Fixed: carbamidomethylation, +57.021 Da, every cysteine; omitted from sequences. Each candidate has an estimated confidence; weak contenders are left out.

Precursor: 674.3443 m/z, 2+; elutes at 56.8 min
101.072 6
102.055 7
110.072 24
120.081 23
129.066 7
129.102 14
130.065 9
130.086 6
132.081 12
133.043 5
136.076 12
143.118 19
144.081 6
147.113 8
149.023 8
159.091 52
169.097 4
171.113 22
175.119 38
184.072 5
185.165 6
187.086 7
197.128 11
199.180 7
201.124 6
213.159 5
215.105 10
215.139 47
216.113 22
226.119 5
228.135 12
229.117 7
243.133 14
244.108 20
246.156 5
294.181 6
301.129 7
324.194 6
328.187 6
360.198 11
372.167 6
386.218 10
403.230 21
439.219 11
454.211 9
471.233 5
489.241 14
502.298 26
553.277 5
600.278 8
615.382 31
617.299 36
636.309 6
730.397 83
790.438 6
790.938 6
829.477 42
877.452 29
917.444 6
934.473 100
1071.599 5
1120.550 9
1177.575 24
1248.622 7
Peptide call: VAGWGFLQENAR - very high, 99%
Error: +0.7 ppm
Intensity explained: 49%
Bond coverage: 10 of 11
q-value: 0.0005
Observed mass: 1346.674 Da
Assignments: y8 = 934.473, immonium W = 159.091, y1 = 175.119, y5 = 617.299, y7 = 877.452, y10 = 1177.575, immonium F = 120.081, b2 = 171.113, int. GW-CO = 216.113, int. GW = 244.108, a2 = 143.118, y4 = 489.241, b3 = 228.135, y3 = 360.198, y9 = 1120.550, y5-NH3 = 600.278, int. AG = 129.066, y11 = 1248.622, int. GWG = 301.129, immonium E = 102.055, int. AGWG = 372.167, immonium Q = 101.072, y8-NH3 = 917.444, b5 = 471.233, y2 = 246.156

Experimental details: Sample: Ovis aries. Conditions of this sample: strain: hair sheep. The proteins underwent trypsin digestion. The data come from Q Exactive Plus.